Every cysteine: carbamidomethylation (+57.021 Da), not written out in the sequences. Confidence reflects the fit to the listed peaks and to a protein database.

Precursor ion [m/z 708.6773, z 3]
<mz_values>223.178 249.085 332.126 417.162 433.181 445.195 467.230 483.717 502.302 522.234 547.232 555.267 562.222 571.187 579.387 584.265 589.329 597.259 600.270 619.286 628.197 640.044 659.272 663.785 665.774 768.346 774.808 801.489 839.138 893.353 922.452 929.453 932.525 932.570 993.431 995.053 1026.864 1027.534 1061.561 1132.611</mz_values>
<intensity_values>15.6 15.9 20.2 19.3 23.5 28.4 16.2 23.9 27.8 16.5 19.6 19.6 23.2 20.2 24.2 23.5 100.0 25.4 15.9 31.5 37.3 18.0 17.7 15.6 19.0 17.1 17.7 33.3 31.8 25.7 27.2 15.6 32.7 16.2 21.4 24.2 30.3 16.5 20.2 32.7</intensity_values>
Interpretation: VTDEATM(+15.99)EVAEMVLSGAINK
Probability: 0.90
Other candidates: nothing close
Elemental formula: C88H150N22O34S2
Monoisotopic mass: 2123.0126 Da
Intensity explained: 35%
From protein: Acetylglutamate kinase (argB, B8GYF5)
Species: Caulobacter vibrioides
Observed mass: 2123.010 Da
Stretches of unproven order: V1-E4, A5-E8, V13-L14, G16-K20
Peak labels:
mz,ion
332.126,internal AEM
417.162,internal TDEA
445.195,b4
502.302,y5
589.329,y6
801.489,y8
893.353,b8
932.525,y9
1061.561,y10
1132.611,y11

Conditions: Sampled organism(s): Caulobacter vibrioides NA1000. Experimental condition: strain: NA1000; material: whole cells. Proteins were proteolysed with trypsin. Spectra from timsTOF Pro.